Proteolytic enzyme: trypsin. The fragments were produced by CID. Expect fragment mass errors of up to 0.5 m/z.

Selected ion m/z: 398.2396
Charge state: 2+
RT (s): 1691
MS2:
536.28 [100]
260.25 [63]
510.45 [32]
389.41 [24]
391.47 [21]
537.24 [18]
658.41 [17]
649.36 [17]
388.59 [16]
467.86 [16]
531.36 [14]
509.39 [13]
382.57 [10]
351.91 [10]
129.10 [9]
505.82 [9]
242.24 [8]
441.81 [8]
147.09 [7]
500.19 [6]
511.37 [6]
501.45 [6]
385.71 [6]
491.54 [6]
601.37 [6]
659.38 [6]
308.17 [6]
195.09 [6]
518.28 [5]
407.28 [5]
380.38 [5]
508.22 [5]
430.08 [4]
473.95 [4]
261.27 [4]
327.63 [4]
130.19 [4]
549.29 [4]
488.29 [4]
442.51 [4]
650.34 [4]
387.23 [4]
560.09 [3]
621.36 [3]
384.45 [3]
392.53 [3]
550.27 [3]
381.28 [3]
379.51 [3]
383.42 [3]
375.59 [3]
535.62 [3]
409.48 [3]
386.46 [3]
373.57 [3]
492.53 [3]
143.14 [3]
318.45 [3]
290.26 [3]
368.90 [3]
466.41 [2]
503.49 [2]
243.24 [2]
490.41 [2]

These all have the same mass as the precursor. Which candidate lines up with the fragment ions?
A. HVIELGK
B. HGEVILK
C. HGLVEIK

Answer: C

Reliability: 99%
Fragment annotation: y1-H2O 129.10, y1 147.09, b2 195.09, y2-H2O 242.24, y2 260.25, b3 308.17, prec-H2O++ 389.41, b4 407.28, y4 488.29, b5-H2O 518.28, b5 536.28, b5 M+1 537.24, y5 601.37, b6 649.36, b6 M+1 650.34, y6 658.41, y6 M+1 659.38